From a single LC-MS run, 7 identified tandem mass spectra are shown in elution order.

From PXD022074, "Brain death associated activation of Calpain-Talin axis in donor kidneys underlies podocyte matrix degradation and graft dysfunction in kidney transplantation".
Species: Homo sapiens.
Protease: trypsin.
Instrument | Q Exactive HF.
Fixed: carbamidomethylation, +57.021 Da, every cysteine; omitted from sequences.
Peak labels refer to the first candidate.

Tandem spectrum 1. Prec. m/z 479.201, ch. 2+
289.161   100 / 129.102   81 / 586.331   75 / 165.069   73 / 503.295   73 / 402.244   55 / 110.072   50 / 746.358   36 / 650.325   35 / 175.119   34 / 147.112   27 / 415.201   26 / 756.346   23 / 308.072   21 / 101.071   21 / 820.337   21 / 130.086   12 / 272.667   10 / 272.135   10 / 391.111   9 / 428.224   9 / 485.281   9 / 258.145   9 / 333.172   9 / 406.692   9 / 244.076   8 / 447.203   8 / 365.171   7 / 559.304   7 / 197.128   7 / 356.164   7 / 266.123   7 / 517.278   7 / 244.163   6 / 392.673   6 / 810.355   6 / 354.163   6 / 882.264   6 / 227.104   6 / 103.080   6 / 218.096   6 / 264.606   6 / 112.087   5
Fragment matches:
y1 +R	175.119
y3 +GG	289.161
y4 +L	402.244
y5 +T	503.295
y6 +M(ox)	650.325
y7 +C	810.355
b2 +M(ox)C	308.072
y3-NH3	272.135
y5-H2O	485.281
y6-CH4SO	586.331
y7-CH4SO	746.358
b2-CH4SO	244.076
b3-CH4SO	391.111
precursor-CH4SO^2	447.203
Imm-R-NH3	112.087
Ranked matches: {"M(ox)CM(ox)TLGGR": 0.99}

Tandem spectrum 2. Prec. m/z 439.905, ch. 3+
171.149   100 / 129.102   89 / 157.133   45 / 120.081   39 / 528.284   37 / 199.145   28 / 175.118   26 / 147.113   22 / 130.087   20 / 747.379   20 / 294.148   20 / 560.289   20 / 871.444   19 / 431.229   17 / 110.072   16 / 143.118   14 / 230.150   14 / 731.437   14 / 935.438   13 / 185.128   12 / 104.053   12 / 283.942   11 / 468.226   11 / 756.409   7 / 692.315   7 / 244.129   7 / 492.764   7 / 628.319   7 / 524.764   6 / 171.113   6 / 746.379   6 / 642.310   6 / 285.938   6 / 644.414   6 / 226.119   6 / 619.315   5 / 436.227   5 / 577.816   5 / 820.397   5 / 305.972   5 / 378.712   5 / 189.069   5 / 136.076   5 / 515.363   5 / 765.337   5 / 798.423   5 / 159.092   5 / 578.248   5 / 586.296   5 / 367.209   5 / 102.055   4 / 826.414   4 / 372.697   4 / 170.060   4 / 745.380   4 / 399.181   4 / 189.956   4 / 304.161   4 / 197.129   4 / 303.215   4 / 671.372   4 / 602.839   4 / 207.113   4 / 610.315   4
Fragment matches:
y1 +K	147.113
y2 +M(ox)	294.148
y5 +NFH	692.315
y6 +K	820.397
y7 +D	935.438
y7^2	468.226
y8^2 +L	524.764
y9^2 +A	560.289
b2 +VV	199.145
b10^2	586.296
y1-H2O	129.102
y1-NH3	130.087
y2-CH4SO	230.150
y3-CH4SO	367.209
y5-CH4SO	628.319
y6-CH4SO	756.409
y7-CH4SO	871.444
y8-CH4SO^2	492.764
y9-CH4SO^2	528.284
a2	171.149
Imm-M	104.053
Imm-H	110.072
Imm-F	120.081
Ranked matches: {"VVALDKNFHM(ox)K": 0.99}

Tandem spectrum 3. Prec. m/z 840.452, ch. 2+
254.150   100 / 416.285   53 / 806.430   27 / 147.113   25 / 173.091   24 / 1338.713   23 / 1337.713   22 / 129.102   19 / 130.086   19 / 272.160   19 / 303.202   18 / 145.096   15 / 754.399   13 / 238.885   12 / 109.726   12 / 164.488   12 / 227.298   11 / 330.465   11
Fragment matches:
y1 +K	147.113
y3 +GV	303.202
y4 +L	416.285
y7 +FQD	806.430
y12	1337.713
y14^2 +VA	754.399
b2 +AT	173.091
b3 +V	272.160
y1-H2O	129.102
y1-NH3	130.086
b3-H2O	254.150
a2	145.096
y12 iso1	1338.713
Ranked matches: {"ATVASSTQKFQDLGVK": 0.90}

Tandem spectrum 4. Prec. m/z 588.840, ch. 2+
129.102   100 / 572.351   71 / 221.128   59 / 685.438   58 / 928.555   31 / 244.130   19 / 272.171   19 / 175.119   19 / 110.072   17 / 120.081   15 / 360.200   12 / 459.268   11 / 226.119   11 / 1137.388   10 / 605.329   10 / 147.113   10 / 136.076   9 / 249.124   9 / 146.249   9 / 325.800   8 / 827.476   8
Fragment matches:
y1 +R	175.119
y3 +AN	360.200
y4 +V	459.268
y5 +L	572.351
y6 +I	685.438
y8 +DK	928.555
b2 +TF	249.124
b5 +DKI	605.329
a2	221.128
internal DK	244.130
Imm-F	120.081
Ranked matches: {"TFDKILVANR": 0.99}

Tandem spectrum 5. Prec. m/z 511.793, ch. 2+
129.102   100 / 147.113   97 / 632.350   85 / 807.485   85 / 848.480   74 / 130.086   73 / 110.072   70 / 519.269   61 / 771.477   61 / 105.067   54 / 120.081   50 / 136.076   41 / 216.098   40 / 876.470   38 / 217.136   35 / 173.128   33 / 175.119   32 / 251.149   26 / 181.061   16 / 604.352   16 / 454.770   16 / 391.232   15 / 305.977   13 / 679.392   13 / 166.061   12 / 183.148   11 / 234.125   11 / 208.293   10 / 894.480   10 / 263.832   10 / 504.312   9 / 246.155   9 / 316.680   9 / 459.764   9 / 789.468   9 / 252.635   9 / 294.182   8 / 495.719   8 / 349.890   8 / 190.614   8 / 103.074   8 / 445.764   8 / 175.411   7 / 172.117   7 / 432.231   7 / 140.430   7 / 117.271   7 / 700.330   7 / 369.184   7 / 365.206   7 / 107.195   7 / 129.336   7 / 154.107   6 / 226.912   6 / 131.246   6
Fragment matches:
y1 +K	147.113
y2 +F	294.182
y3 +P	391.232
y4 +L	504.312
y6 +FR	807.485
b2 +SQ	216.098
b4 +FR	519.269
b5 +L	632.350
b5^2	316.680
b6^2 +P	365.206
b7 +F	876.470
y1-H2O	129.102
y1-NH3	130.086
y7-NH3^2	459.764
a5	604.352
a7	848.480
Imm-F	120.081
Ranked matches: {"SQFRLPFK": 0.95}

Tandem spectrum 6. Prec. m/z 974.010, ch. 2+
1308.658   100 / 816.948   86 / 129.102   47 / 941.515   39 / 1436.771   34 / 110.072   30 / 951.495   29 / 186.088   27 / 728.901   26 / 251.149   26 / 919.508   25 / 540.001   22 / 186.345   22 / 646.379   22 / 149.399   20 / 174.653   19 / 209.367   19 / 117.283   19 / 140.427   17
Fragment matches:
y6	646.379
y12	1308.658
y13 +K	1436.771
y15^2 +PV	816.948
b2 +AN	186.088
Ranked matches: {"ANEPVKTETMTVSSLAIR": 0.90}

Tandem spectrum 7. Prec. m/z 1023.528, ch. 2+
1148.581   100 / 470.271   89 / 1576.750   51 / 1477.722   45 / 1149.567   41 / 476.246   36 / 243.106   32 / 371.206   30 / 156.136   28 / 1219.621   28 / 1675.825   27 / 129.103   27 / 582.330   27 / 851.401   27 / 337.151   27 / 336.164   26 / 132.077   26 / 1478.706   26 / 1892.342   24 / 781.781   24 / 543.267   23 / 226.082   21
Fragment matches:
y4	476.246
y10	1148.581
y11 +A	1219.621
y13 +EE	1477.722
y14 +V	1576.750
y15 +V	1675.825
b2 +NQ	243.106
b3 +K	371.206
b4 +V	470.271
b2-NH3	226.082
Ranked matches: {"NQKVVEEAPSIFLDAETR": 0.90}